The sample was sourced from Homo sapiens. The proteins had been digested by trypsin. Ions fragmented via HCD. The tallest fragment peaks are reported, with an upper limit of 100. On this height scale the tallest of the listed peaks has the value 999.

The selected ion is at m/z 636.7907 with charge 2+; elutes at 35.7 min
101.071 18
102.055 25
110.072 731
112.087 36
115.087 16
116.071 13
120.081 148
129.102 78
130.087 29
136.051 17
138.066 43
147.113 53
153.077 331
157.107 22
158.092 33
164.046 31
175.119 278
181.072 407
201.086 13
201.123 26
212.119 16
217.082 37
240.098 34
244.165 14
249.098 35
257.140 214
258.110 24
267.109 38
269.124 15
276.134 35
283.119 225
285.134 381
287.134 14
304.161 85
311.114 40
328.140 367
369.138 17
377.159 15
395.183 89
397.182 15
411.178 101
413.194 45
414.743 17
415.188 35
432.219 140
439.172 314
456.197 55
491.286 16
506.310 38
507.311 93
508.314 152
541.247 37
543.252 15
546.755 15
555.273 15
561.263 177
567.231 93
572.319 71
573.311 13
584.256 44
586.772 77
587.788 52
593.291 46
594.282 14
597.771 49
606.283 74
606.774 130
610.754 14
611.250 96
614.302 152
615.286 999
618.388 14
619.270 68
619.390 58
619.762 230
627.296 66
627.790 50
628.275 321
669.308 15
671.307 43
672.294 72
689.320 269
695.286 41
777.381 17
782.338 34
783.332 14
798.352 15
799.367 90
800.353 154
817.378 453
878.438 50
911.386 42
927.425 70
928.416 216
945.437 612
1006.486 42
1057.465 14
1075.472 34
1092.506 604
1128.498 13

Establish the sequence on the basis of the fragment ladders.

The precursor at m/z 636.7907, charge 2+, has a neutral mass of 1271.567 Da.

y ladder as read from the C-terminus, with water plus a proton (19.018) as the base:
y1 175.119: +156.101 = R
y2 304.161: +129.042 = E
y3 432.219: +128.058 = Q
y4 561.263: +129.044 = E
y5 689.320: +128.057 = Q
y6 817.378: +128.058 = Q
y7 945.437: +128.059 = Q
y8 1092.506: +147.069 = F
Remaining mass between the last y ion and MH+: 180.07 = H with the terminal +43.01

From the N-terminus, the b series, with one proton (1.007) as its origin:
b1 181.072: +180.065 = H with the terminal +43.01
b2 328.140: +147.068 = F
b3 456.197: +128.057 = Q
b4 584.256: +128.059 = Q

The peptide matched here is [+43.0058]-HFQQQEQER; its mass is calculated as 1271.564 Da.

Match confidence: 99%
Ions assigned: 175.119 (y1) | 304.161 (y2) | 432.219 (y3) | 561.263 (y4) | 689.320 (y5) | 817.378 (y6) | 945.437 (y7) | 1092.506 (y8) | 546.755 (y8 2+) | 181.072 (b1) | 328.140 (b2) | 456.197 (b3) | 584.256 (b4) | 157.107 (y1-H2O) | 158.092 (y1-NH3) | 287.134 (y2-NH3) | 543.252 (y4-H2O) | 671.307 (y5-H2O) | 672.294 (y5-NH3) | 799.367 (y6-H2O) | 800.353 (y6-NH3) | 927.425 (y7-H2O) | 928.416 (y7-NH3) | 1075.472 (y8-NH3) | 439.172 (b3-NH3) | 567.231 (b4-NH3) | 695.286 (b5-NH3) | 153.077 (a1) | 628.275 (prec-NH3 2+) | 240.098 (internal-QE-H2O) | 258.110 (internal-QE) | 276.134 (internal-FQ) | 101.071 (Q immonium) | 102.055 (E immonium) | 110.072 (H immonium) | 112.087 (R-NH3 immonium) | 120.081 (F immonium)